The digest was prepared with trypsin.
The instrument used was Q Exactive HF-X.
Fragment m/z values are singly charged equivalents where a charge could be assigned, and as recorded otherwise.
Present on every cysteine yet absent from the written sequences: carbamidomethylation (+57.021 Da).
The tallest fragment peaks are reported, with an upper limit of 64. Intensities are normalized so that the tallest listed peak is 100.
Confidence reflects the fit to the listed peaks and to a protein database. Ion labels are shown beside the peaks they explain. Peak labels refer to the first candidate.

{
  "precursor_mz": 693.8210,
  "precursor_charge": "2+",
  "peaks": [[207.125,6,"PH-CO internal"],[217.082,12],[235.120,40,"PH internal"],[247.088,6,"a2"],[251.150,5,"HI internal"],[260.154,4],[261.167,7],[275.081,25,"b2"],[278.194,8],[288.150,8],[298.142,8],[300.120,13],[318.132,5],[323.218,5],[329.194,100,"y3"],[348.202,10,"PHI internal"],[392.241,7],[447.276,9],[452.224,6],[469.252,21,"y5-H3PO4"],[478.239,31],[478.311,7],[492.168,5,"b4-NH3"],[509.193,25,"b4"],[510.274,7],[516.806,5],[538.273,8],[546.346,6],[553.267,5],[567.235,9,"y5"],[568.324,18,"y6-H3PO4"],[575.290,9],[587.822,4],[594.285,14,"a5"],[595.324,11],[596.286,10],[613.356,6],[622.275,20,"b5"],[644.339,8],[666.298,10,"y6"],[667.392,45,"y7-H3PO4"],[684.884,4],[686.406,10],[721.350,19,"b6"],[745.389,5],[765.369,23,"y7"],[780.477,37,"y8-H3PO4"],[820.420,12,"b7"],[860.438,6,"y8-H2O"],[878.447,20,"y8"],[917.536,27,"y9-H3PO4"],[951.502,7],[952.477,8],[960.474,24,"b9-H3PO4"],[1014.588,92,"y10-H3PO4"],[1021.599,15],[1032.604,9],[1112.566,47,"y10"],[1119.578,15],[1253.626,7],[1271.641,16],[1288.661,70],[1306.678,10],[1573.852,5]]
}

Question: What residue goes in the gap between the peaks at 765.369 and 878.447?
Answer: A residue mass of 113.084, that of leucine or isoleucine (L/I), matches the observed gap of 113.078.

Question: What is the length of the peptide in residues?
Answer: Its length is 12 residues.

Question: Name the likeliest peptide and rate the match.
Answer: NCPHIVVGT(+79.97)PGR, high